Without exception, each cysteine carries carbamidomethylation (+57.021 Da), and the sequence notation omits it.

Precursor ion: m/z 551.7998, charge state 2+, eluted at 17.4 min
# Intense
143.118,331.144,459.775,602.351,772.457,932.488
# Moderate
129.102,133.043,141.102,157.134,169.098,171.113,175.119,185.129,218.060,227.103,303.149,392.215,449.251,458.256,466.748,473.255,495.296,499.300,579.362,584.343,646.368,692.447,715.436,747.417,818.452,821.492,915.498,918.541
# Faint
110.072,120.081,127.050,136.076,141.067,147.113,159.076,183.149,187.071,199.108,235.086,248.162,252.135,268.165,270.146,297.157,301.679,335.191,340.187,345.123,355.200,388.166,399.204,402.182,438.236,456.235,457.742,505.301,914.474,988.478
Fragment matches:
m/z 129.102: y1-H2O
m/z 133.043: imm. C(cam)
m/z 143.118: a2
m/z 147.113: y1
m/z 171.113: b2
m/z 218.060: internal CG
m/z 248.162: y2
m/z 268.165: internal GLP
m/z 301.679: y6++
m/z 303.149: a3
m/z 331.144: b3
m/z 335.191: y3
m/z 355.200: internal PLGS
m/z 388.166: b4
m/z 392.215: y4
m/z 457.742: y9-H2O++
m/z 466.748: y9++
m/z 505.301: y5
m/z 584.343: y6-H2O
m/z 602.351: y6
m/z 715.436: y7
m/z 772.457: y8
m/z 914.474: y9-H2O
m/z 932.488: y9
Best candidate: AVCGLPLGSTK
Assignment confidence: very strong
Not ruled out: none
Chemical formula: C47H83N13O15S
Share of listed intensity explained: 57%
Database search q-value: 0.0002
From protein: N5-carboxyaminoimidazole ribonucleotide synthase (purK, Q9KVT8)
Protein positions: 285-295
Protein's organism: Vibrio cholerae
Observed mass: 1101.585 Da
Likely co-fragmented peptide: GEPATFPLNR, 2+, precursor 551.29. Ions: y1 175.119, b2 187.071, y4 499.300, y5 646.368, y6 747.417, y7 818.452

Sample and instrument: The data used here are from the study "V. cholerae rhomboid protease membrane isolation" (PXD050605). The sample comes from Vibrio cholerae O1 biovar El Tor str. N16961. Recorded for this sample: strain: N16961; material: membrane fraction; fraction: gel band 10. Peptides were produced with trypsin as the protease. Mass spectrometer used: Orbitrap Fusion Lumos.